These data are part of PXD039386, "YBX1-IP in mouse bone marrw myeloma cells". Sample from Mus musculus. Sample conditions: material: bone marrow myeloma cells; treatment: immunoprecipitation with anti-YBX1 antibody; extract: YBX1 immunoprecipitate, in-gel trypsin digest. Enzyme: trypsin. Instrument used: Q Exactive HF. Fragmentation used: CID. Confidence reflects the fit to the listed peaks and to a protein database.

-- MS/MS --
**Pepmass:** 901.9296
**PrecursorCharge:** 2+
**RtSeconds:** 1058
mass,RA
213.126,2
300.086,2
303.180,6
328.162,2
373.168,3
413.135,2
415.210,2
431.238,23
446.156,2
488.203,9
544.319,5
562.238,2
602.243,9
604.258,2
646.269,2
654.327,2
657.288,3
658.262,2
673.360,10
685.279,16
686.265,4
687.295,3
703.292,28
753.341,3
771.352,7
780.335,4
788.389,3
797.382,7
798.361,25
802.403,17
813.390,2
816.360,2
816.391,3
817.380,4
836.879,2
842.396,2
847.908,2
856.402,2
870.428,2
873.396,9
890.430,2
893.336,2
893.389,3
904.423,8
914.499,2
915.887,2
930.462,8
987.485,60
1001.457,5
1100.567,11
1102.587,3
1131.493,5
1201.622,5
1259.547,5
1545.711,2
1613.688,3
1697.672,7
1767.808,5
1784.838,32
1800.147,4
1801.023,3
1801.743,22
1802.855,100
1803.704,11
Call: (cam)-LSDDNTIGQEEIQQR (confidence 0.75) or none of these (confidence 0.25)
Peak annotations: 303.180 = y2 +QR, 431.238 = y3 +Q, 544.319 = y4 +I, 673.360 = y5 +E, 802.403 = y6 +E, 930.462 = y7 +Q, 987.485 = y8 +G, 1100.567 = y9 +I, 1201.622 = y10 +T, 1545.711 = y13 +DDN, 373.168 = b3 +(cam)-LSD, 488.203 = b4 +D, 602.243 = b5 +N, 703.292 = b6 +T, 816.360 = b7 +I, 873.396 = b8 +G, 1001.457 = b9 +Q, 1259.547 = b11 +EE, 685.279 = b6-H2O, 686.265 = b6-NH3, 798.361 = b7-H2O, 1802.855 = precursor